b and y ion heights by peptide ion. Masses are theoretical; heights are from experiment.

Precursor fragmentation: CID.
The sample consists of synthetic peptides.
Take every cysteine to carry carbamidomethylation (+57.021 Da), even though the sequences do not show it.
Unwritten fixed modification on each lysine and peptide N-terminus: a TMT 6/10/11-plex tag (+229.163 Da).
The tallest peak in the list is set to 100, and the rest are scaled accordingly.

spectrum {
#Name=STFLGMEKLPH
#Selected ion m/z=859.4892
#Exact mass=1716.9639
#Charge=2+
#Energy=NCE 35
253.130 / 2% <y2>; 317.202 / 2% <b1>; 418.250 / 3% <b2>
565.318 / 10% <b3>; 650.868 / 2% <y9^2>; 676.886 / 53% <b8^2>
678.402 / 12% <b4>; 701.392 / 2% <y10^2>; 723.471 / 7% <y4>
733.428 / 100% <b9^2>; 735.424 / 8% <b5>; 781.954 / 15% <b10^2>
866.464 / 3% <b6>; 983.555 / 3% <y6>; 995.507 / 11% <b7>
1040.576 / 14% <y7>; 1153.660 / 5% <y8>; 1300.729 / 3% <y9>
1352.765 / 6% <b8>; 1401.776 / 2% <y10>; 1465.849 / 15% <b9>
1562.902 / 4% <b10>
}

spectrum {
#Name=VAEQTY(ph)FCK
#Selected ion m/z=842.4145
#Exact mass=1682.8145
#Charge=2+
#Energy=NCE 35
329.239 / 66% <b1>; 376.276 / 54% <y1>; 400.276 / 47% <b2>
529.318 / 100% <b3>; 536.306 / 31% <y2>; 657.377 / 60% <b4>
678.299 / 8% <y8^2>; 683.375 / 63% <y3>; 758.425 / 36% <b5>
926.404 / 37% <y4>; 1001.454 / 22% <b6>; 1027.452 / 66% <y5>
1148.523 / 23% <b7>; 1155.511 / 1% <y6>; 1284.553 / 14% <y7>
1308.553 / 34% <b8>; 1355.590 / 95% <y8>
}

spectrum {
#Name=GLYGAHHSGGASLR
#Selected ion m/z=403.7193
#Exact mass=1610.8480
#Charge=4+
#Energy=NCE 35
144.605 / 2% <y2^2>; 175.119 / 11% <y1>; 188.121 / 6% <y3^2>
223.640 / 2% <y4^2>; 287.192 / 22% <b1>; 288.203 / 13% <y2>
307.827 / 20% <y9^3>; 322.510 / 4% <b7^3>; 324.177 / 61% <y7^2>
331.506 / 13% <y10^3>; 350.513 / 28% <y11^3>; 351.521 / 13% <b8^3>
370.528 / 19% <b9^3>; 375.235 / 41% <y3>; 389.535 / 19% <b10^3>
392.707 / 24% <y8^2>; 400.276 / 6% <b2>; 413.214 / 6% <b11^3>
414.732 / 17% <b6^2>; 442.562 / 26% <y13^3>; 446.272 / 17% <y4>
461.236 / 48% <y9^2>; 479.919 / 7% <b13^3>; 483.261 / 35% <b7^2>
496.755 / 13% <y10^2>; 503.294 / 20% <y5>; 525.265 / 100% <y11^2>
526.777 / 24% <b8^2>; 555.288 / 11% <b9^2>; 560.315 / 9% <y6>
563.339 / 24% <b3>; 583.799 / 26% <b10^2>; 606.797 / 7% <y12^2>
619.317 / 7% <b11^2>; 620.361 / 17% <b4>; 647.347 / 6% <y7>
691.398 / 4% <b5>; 784.406 / 4% <y8>; 828.457 / 4% <b6>
}

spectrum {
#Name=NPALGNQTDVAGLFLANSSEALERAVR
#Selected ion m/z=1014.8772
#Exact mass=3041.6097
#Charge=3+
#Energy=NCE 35
344.213 / 11% <b1>; 345.224 / 3% <y3>; 407.748 / 7% <y7^2>
441.266 / 2% <b2>; 501.326 / 3% <y4>; 512.303 / 11% <b3>
515.786 / 2% <y9^2>; 559.302 / 1% <y10^2>; 625.387 / 11% <b4>
651.842 / 1% <y12^2>; 682.409 / 2% <b5>; 708.384 / 2% <y13^2>
796.451 / 3% <b6>; 814.489 / 4% <y7>; 866.971 / 3% <y16^2>
902.489 / 2% <y17^2>; 924.510 / 3% <b7>; 943.532 / 4% <y8>
952.023 / 55% <y18^2>; 1025.558 / 1% <b8>; 1060.061 / 4% <y20^2>
1124.090 / 3% <y21^2>; 1140.585 / 16% <b9>; 1181.111 / 5% <y22^2>
1209.622 / 27% <y23^2>; 1239.653 / 4% <b10>; 1266.164 / 17% <y24^2>
1301.683 / 4% <y25^2>; 1302.676 / 3% <y12>; 1310.690 / 3% <b11>
1350.209 / 100% <y26^2>; 1367.712 / 3% <b12>; 1385.222 / 5% <b25^2>
1434.756 / 10% <b26^2>; 1480.796 / 3% <b13>; 1627.864 / 1% <b14>
1903.040 / 2% <y18>
}

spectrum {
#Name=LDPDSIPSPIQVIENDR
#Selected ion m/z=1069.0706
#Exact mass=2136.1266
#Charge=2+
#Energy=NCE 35
343.254 / 5% <b1>; 404.189 / 3% <y3>; 458.281 / 80% <b2>
533.231 / 2% <y4>; 634.336 / 1% <y11^2>; 646.315 / 4% <y5>
670.361 / 45% <b4>; 745.384 / 4% <y6>; 757.393 / 17% <b5>
840.434 / 4% <y15^2>; 870.477 / 30% <b6>; 873.442 / 3% <y7>
897.947 / 3% <y16^2>; 967.530 / 3% <b7>; 986.527 / 3% <y8>
1054.562 / 5% <b8>; 1083.579 / 7% <y9>; 1170.611 / 5% <y10>
1264.699 / 2% <b10>; 1267.664 / 81% <y11>; 1380.748 / 6% <y12>
1392.757 / 2% <b11>; 1467.780 / 60% <y13>; 1491.826 / 4% <b12>
1582.807 / 2% <y14>; 1604.910 / 2% <b13>; 1679.860 / 100% <y15>
1733.952 / 4% <b14>; 1794.887 / 7% <y16>; 1847.995 / 2% <b15>
1963.022 / 9% <b16>
}

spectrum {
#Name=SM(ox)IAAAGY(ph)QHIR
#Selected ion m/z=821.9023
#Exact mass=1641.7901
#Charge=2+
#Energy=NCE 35
648.359 / 2% <b4>; 719.396 / 2% <b5>; 790.433 / 100% <b6>
796.350 / 1% <y5>; 853.372 / 2% <y6>; 924.409 / 2% <y7>
995.446 / 2% <y8>; 1066.483 / 3% <y9>; 1468.686 / 1% <b11>
}